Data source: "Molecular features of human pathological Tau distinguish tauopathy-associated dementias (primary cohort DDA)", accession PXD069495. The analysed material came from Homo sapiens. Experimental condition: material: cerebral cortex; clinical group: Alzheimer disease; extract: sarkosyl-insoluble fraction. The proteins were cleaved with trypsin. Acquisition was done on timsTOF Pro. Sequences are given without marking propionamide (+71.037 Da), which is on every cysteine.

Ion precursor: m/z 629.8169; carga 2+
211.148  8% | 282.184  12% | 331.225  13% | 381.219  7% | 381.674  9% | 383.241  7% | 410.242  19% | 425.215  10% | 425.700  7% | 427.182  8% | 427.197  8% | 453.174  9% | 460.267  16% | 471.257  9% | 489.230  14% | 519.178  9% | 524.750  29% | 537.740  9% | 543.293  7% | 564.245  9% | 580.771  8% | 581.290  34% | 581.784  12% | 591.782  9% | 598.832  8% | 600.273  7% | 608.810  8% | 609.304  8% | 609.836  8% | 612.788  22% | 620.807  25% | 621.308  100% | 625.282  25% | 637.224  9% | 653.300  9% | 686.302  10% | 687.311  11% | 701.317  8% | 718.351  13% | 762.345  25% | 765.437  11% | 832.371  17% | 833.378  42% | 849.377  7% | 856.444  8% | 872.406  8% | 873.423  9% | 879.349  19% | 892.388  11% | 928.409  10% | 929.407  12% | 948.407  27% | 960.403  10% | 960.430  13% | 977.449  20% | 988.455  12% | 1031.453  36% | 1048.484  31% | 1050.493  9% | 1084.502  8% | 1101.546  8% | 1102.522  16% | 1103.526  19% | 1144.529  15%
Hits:
#1 PLAQMEEERR: 0.99
Chemical formula: C51H87N17O18S | Explained intensity: 49% | Precursor neutral mass: 1257.619 Da | Cleavage: one end was not made by the enzyme | Order taken from the database: none
Annotation:
m/z 211.148: b_2
m/z 282.184: b_3
m/z 331.225: y_2
m/z 410.242: b_4
m/z 460.267: y_3
m/z 489.230: y_7++
m/z 519.178: int. MEEE
m/z 524.750: y_8++
m/z 581.290: y_9++
m/z 620.807: p-H2O++
m/z 621.308: p-NH3++
m/z 653.300: b_6-NH3
m/z 701.317: y_5-NH3
m/z 718.351: y_5
m/z 832.371: y_6-NH3
m/z 849.377: y_6
m/z 928.409: b_8
m/z 960.430: y_7-NH3
m/z 977.449: y_7
m/z 1031.453: y_8-NH3
m/z 1048.484: y_8
m/z 1084.502: b_9
m/z 1144.529: y_9-NH3